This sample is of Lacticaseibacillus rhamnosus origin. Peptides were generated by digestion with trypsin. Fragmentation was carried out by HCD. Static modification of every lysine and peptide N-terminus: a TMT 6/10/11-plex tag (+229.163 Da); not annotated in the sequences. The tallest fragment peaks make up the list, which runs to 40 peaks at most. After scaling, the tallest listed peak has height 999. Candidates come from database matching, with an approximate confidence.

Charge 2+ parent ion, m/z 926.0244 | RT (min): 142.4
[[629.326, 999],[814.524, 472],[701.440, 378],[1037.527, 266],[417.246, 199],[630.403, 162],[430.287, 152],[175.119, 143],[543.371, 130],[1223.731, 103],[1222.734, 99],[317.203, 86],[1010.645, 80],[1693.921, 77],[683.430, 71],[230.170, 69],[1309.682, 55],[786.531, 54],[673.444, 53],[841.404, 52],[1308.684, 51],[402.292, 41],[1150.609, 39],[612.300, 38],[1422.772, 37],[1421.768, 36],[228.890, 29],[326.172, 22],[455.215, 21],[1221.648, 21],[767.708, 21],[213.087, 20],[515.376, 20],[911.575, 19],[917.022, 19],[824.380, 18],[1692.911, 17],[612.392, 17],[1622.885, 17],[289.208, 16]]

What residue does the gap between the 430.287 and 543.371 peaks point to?
The two peaks differ by 113.084; this matches leucine or isoleucine (L/I), residue mass 113.084.

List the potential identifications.
* SLLSAIPVPDPDIER (prob. 0.99)

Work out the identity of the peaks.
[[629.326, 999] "y5+",[814.524, 472] "b6+",[701.440, 378] "b5+",[1037.527, 266] "y9+",[417.246, 199] "y3+",[630.403, 162] "b4+",[430.287, 152] "b2+",[175.119, 143] "y1+",[543.371, 130] "b3+",[1223.731, 103] "b10+ isotope",[1222.734, 99] "b10+",[317.203, 86] "b1+",[1010.645, 80] "b8+",[1693.921, 77] "n/a",[683.430, 71] "b5-H2O+",[230.170, 69] "cleaved tag",[1309.682, 55] "y12+ isotope",[786.531, 54] "a6+",[673.444, 53] "a5+",[841.404, 52] "y7+",[1308.684, 51] "y12+",[402.292, 41] "a2+",[1150.609, 39] "y10+",[612.300, 38] "y5-NH3+",[1422.772, 37] "y13+ isotope",[1421.768, 36] "y13+",[228.890, 29] "n/a",[326.172, 22] "int. PDI",[455.215, 21] "int. PDIE",[1221.648, 21] "y11+",[767.708, 21] "n/a",[213.087, 20] "int. PD",[515.376, 20] "a3+",[911.575, 19] "b7+",[917.022, 19] "p-H2O++",[824.380, 18] "y7-NH3+",[1692.911, 17] "n/a",[612.392, 17] "b4-H2O+",[1622.885, 17] "n/a",[289.208, 16] "a1+"]

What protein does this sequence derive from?
ATP-binding cassette domain-containing protein (E6L36_04445, A0AB74IB96), residues 256 to 270 (shared; other genes: 2).

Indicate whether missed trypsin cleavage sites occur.
The peptide contains none.